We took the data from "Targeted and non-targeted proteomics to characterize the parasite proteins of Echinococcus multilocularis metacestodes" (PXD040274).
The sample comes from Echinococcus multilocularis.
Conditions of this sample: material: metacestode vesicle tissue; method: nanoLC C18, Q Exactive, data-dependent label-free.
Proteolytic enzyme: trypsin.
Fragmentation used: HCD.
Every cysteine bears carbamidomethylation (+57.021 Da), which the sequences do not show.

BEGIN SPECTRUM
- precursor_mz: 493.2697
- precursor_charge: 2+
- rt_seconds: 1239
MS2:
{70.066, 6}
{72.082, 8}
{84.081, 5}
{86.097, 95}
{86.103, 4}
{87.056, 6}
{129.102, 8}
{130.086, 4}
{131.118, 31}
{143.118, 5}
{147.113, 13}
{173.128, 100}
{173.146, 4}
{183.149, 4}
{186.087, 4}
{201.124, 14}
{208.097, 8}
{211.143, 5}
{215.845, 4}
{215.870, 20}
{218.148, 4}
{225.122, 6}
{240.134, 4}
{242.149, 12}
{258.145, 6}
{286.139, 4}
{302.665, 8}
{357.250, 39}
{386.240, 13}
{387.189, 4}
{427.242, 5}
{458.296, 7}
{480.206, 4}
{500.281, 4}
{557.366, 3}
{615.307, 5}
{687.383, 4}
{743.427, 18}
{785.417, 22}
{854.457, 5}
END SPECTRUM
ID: SIGIDNPAAK 99%
Modifications: none
Elemental formula: C42H72N12O15
Mass error: +0.8 ppm
Bonds covered: 7 of 9
Taxon: Echinococcus multilocularis
Neutral mass: 984.525 Da
Peak labels:
70.066 → P immonium
84.081 → K-NH3 immonium
86.097 → L/I immonium
87.056 → N immonium
129.102 → y1-H2O
130.086 → y1-NH3
147.113 → y1
173.128 → a2
201.124 → b2
218.148 → y2
240.134 → b3-H2O
258.145 → b3
286.139 → int GID
386.240 → y4
500.281 → y5
615.307 → y6
785.417 → y8
Probable co-eluting peptide: LQGEVTPLK, 2+, precursor 492.79. Ions: b2 242.149, y3 357.250, y4 458.296, y5 557.366, y7 743.427